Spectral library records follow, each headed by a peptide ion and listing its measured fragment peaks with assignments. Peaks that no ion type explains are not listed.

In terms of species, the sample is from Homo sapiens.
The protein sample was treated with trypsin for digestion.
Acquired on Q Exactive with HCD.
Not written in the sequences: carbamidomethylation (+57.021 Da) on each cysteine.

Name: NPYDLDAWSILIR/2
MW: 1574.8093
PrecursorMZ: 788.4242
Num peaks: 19
136.077 86 immonium Y
175.121 61 y1
184.111 26 a2
212.106 65 b2
300.161 39 internal LDA
357.155 34 b3-H2O
358.143 38 b3-NH3
375.172 23 b3
385.243 22 y6-H2O^2
401.293 20 y3
473.177 22 b4-NH3
490.191 27 b4
601.414 52 y5
840.517 36 y7-H2O
858.538 75 y7
973.556 100 y8
1086.633 61 y9
1201.686 92 y10
1364.711 35 y11
Confidence: 99%

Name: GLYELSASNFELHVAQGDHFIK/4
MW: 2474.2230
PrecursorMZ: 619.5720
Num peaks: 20
171.115 32 b2
334.181 35 b3
407.270 22 y3
435.224 22 a4
463.223 17 b4
544.324 41 y4
576.308 35 b5
581.287 16 y15^3
632.850 19 y11^2
697.365 32 y12^2
716.363 35 y6
770.900 47 y13^2
827.929 37 y14^2
871.454 88 y15^2
906.959 45 y16^2
907.453 63 y16^2 isotope
915.464 70 y8
950.476 100 y17^2
1014.540 52 y9
1151.587 41 y10
Confidence: 99%